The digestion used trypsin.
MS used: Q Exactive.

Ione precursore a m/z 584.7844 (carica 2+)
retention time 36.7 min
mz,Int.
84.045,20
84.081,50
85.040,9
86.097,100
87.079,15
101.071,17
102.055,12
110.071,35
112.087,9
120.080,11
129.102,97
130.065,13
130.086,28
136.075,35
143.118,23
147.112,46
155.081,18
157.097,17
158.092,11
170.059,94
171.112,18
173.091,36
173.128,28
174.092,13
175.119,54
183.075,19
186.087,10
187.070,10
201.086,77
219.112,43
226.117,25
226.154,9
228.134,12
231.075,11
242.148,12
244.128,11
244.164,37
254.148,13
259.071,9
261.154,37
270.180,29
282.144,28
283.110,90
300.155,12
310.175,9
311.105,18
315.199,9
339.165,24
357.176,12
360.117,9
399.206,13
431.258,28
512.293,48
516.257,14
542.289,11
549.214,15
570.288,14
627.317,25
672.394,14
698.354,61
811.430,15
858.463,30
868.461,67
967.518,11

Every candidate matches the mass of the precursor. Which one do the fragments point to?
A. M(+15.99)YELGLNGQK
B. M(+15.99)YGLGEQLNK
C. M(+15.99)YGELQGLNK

Option: C; peptide: M(+15.99)YGELQGLNK.

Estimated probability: 0.99
Peak labels:
- y1, 147.112
- y2, 261.154
- y4, 431.258
- y6, 672.394
- y8, 858.463
- b2, 311.105
- y1-H2O, 129.102
- y1-NH3, 130.086
- y2-NH3, 244.128
- y5-NH3, 542.289
- a2, 283.110
- Imm-E-H2O, 84.045
- Imm-K-NH3, 84.081
- Imm-L/I, 86.097
- Imm-Q, 101.071
- Imm-E, 102.055
- Imm-Y, 136.075
Further peaks fit a co-eluting peptide: EAVGLADLSHR, charge 2, m/z 584.31; its peaks: y1 175.119, b2 201.086, b3 300.155, b4 357.176, y3 399.206, y4 512.293, y5 627.317, y6 698.354, y8 868.461